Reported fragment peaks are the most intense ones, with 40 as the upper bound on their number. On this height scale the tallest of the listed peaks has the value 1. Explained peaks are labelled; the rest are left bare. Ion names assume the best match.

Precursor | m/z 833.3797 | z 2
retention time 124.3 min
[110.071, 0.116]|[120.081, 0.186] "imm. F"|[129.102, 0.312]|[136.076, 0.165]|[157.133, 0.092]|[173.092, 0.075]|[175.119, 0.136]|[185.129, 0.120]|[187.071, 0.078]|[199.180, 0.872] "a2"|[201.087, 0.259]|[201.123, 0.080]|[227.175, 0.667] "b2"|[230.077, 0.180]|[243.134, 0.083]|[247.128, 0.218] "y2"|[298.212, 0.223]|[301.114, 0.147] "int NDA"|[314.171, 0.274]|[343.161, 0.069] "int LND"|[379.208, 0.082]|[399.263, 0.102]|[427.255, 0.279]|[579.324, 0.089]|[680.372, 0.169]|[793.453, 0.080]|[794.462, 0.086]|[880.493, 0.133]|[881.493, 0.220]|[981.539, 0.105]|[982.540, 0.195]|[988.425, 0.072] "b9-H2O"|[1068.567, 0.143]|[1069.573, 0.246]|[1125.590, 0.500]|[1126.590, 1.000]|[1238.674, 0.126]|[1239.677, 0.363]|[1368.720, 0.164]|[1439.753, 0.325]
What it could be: {"LLEDGEDFSLNDALD": "60%"}
Measured neutral mass: 1664.745 Da

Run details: Origin (species): Mus musculus. For digestion, trypsin was used.